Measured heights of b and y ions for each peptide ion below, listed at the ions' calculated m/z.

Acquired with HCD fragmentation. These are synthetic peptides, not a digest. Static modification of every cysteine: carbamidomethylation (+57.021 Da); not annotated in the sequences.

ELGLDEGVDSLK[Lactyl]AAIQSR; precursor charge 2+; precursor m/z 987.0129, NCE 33
* 175.119[237] [y1]
* 243.134[146] [b2]
* 262.151[148] [y2]
* 300.155[199] [b3]
* 390.210[342] [y3]
* 413.239[16] [b4]
* 503.294[252] [y4]
* 528.266[26] [b5]
* 574.331[365] [y5]
* 645.368[579] [y6]
* 657.309[11] [b6]
* 714.330[31] [b7]
* 813.399[12] [b8]
* 845.484[488] [y7]
* 928.426[16] [b9]
* 958.568[201] [y8]
* 1045.600[627] [y9]
* 1160.627[1000] [y10]
* 1259.695[247] [y11]
* 1316.717[685] [y12]
* 1399.695[23] [b13]
* 1445.759[286] [y13]
* 1470.732[16] [b14]
* 1560.786[397] [y14]
* 1673.870[26] [y15]
* 1730.892[78] [y16]

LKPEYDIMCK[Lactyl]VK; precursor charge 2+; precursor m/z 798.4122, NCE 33
* 147.113[1000] [y1]
* 242.186[521] [b2]
* 246.181[332] [y2]
* 446.297[602] [y3]

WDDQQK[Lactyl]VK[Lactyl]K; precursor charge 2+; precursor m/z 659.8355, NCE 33
* 147.113[536] [y1]
* 302.114[144] [b2]
* 347.229[1000] [y2]
* 417.140[152] [b3]
* 446.297[407] [y3]
* 545.199[105] [b4]
* 646.413[451] [y4]
* 774.472[271] [y5]
* 873.374[43] [b6]
* 902.531[195] [y6]
* 1017.557[629] [y7]
* 1132.584[768] [y8]

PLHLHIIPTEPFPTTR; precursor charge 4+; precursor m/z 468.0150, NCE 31
* 138.587[13] [y2 2+]
* 175.119[485] [y1]
* 211.144[56] [b2]
* 237.637[262] [y4 2+]
* 276.167[54] [y2]
* 348.203[168] [b3]
* 356.219[63] [b6 2+]
* 359.698[21] [y6 2+]
* 377.214[96] [y3]
* 412.761[137] [b7 2+]
* 424.219[102] [y7 2+]
* 461.287[83] [b4]
* 470.258[354] [y12 3+]
* 474.267[1000] [y4]
* 498.282[30] [b13 3+]
* 523.269[32] [y9 2+]
* 598.346[45] [b5]
* 698.393[30] [b12 2+]
* 711.430[46] [b6]
* 718.388[212] [y6]
* 761.425[27] [y13 2+]
* 824.514[194] [b7]
* 847.431[27] [y7]
* 921.567[9] [b8]

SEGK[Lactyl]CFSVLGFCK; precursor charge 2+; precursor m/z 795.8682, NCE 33
* 147.113[601] [y1]
* 217.082[1000] [b2]
* 274.103[146] [b3]
* 474.219[391] [b4]
* 511.233[546] [y4]
* 540.755[429] [b9 2+]

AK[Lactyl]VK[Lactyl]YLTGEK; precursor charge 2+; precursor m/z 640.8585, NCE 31
* 147.113[386] [y1]
* 272.160[1000] [b2]
* 276.155[47] [y2]
* 333.177[145] [y3]
* 371.229[106] [b3]
* 424.250[20] [b6 2+]
* 434.225[301] [y4]
* 455.748[22] [y7 2+]
* 503.284[18] [b8 2+]
* 505.282[47] [y8 2+]
* 547.309[174] [y5]
* 571.345[77] [b4]
* 605.340[183] [y9 2+]
* 710.372[489] [y6]
* 734.408[45] [b5]
* 847.492[3] [b6]
* 910.488[521] [y7]
* 1009.556[873] [y8]

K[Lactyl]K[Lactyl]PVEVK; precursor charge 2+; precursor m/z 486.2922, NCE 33
* 147.113[344] [y1]
* 246.181[264] [y2]
* 375.224[106] [y3]
* 386.234[13] [y6 2+]
* 401.239[385] [b2]
* 474.292[43] [y4]
* 498.292[19] [b3]
* 571.345[1000] [y5]
* 597.361[51] [b4]
* 726.403[88] [b5]
* 771.461[105] [y6]
* 825.472[22] [b6]

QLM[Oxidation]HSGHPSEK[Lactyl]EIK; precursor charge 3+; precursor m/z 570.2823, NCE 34
* 147.113[464] [y1]
* 242.150[90] [b2]
* 260.197[406] [y2]
* 451.745[830] [y7 2+]
* 526.244[125] [b4]
* 589.356[126] [y4]
* 592.301[138] [y10 2+]
* 660.831[196] [y11 2+]
* 718.398[139] [y5]
* 734.348[76] [y12 2+]
* 805.430[463] [y6]
* 807.357[50] [b7]
* 902.483[1000] [y7]
* 1096.563[45] [y9]
* 1120.484[48] [b10]

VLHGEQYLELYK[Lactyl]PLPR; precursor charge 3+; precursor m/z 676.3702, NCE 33
* 175.119[49] [y1]
* 213.160[6] [b2]
* 241.658[54] [y4 2+]
* 272.172[150] [y2]
* 332.674[8] [b6 2+]
* 341.716[53] [y5 2+]
* 350.219[62] [b3]
* 385.256[32] [y3]
* 407.240[18] [b4]
* 414.206[35] [b7 2+]
* 423.248[18] [y6 2+]
* 470.748[14] [b8 2+]
* 479.790[5] [y7 2+]
* 482.309[1000] [y4]
* 535.269[23] [b9 2+]
* 536.283[54] [b5]
* 591.811[5] [b10 2+]
* 664.341[181] [b6]
* 682.425[334] [y5]
* 827.405[328] [b7]
* 845.488[487] [y6]
* 940.489[148] [b8]
* 958.572[202] [y7]
* 1069.531[335] [b9]
* 1087.615[229] [y8]
* 1182.615[146] [b10]
* 1200.699[24] [y9]
* 1345.679[83] [b11]
* 1545.795[5] [b12]

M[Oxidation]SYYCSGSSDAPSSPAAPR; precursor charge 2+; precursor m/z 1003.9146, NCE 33
* 175.119[236] [y1]
* 235.075[791] [b2]
* 272.172[552] [y2]
* 343.209[175] [y3]
* 398.138[943] [b3]
* 511.299[624] [y5]
* 561.201[137] [b4]
* 598.331[193] [y6]
* 685.363[89] [y7]
* 782.416[1000] [y8]
* 853.453[787] [y9]
* 968.480[202] [y10]
* 1055.512[245] [y11]
* 1142.544[149] [y12]
* 1199.565[378] [y13]
* 1286.597[368] [y14]

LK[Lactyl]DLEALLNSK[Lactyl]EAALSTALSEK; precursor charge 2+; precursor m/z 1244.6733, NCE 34
* 147.113[177] [y1]
* 276.155[75] [y2]
* 314.207[349] [b2]
* 363.187[339] [y3]
* 429.234[1000] [b3]
* 476.271[204] [y4]
* 542.318[154] [b4]
* 547.309[213] [y5]
* 648.356[220] [y6]
* 671.361[88] [b5]
* 735.388[344] [y7]
* 742.398[164] [b6]
* 848.472[188] [y8]
* 855.482[111] [b7]
* 919.509[155] [y9]
* 990.547[98] [y10]
* 1119.589[130] [y11]
* 1406.737[120] [y13]
* 1520.780[114] [y14]

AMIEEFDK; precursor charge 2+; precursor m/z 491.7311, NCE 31
* 147.113[364] [y1]
* 203.085[454] [b2]
* 262.140[211] [y2]
* 316.169[27] [b3]
* 390.692[41] [y6 2+]
* 409.208[204] [y3]
* 445.212[32] [b4]
* 456.213[9] [y7 2+]
* 538.251[238] [y4]
* 574.254[1] [b5]
* 667.293[599] [y5]
* 780.377[1000] [y6]
* 836.349[7] [b7]
* 911.418[78] [y7]

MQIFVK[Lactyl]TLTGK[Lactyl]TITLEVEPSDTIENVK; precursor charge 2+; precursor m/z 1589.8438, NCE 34
* 260.106[674] [b2]
* 360.224[282] [y3]
* 373.190[325] [b3]
* 489.267[335] [y4]
* 520.259[167] [b4]
* 619.327[156] [b5]
* 703.398[215] [y6]
* 819.443[154] [b6]
* 920.491[128] [b7]
* 1002.510[1000] [y9]
* 1131.553[270] [y10]
* 1230.621[176] [y11]
* 1359.664[120] [y12]
* 1472.748[165] [y13]
* 1573.796[223] [y14]

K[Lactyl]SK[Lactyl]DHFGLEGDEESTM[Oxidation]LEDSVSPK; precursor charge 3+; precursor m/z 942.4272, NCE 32
* 147.113[213] [y1]
* 244.166[1000] [y2]
* 288.155[367] [b2]
* 331.198[930] [y3]
* 430.266[42] [y4]
* 444.217[10] [b6 2+]
* 472.727[163] [b7 2+]
* 488.271[71] [b3]
* 511.247[122] [y9 2+]
* 517.298[187] [y5]
* 561.771[187] [y10 2+]
* 593.791[71] [b9 2+]
* 603.298[193] [b4]
* 622.301[87] [b10 2+]
* 632.325[308] [y6]
* 669.808[46] [y12 2+]
* 679.815[293] [b11 2+]
* 740.357[210] [b5]
* 744.336[196] [b12 2+]
* 761.368[999] [y7]
* 791.843[14] [y14 2+]
* 808.857[64] [b13 2+]
* 820.354[12] [y15 2+]
* 852.373[136] [b14 2+]
* 874.452[862] [y8]
* 884.875[210] [y16 2+]
* 887.426[241] [b6]
* 902.897[45] [b15 2+]
* 944.447[239] [b7]
* 1021.487[312] [y9]
* 1043.462[27] [y19 2+]
* 1057.531[472] [b8]
* 1111.992[10] [y20 2+]
* 1122.535[192] [y10]
* 1186.574[229] [b9]
* 1209.567[224] [y11]
* 1243.595[113] [b10]
* 1269.563[29] [y22 2+]
* 1338.609[139] [y12]
* 1487.665[179] [b12]
* 1616.708[13] [b13]
* 1639.700[38] [y15]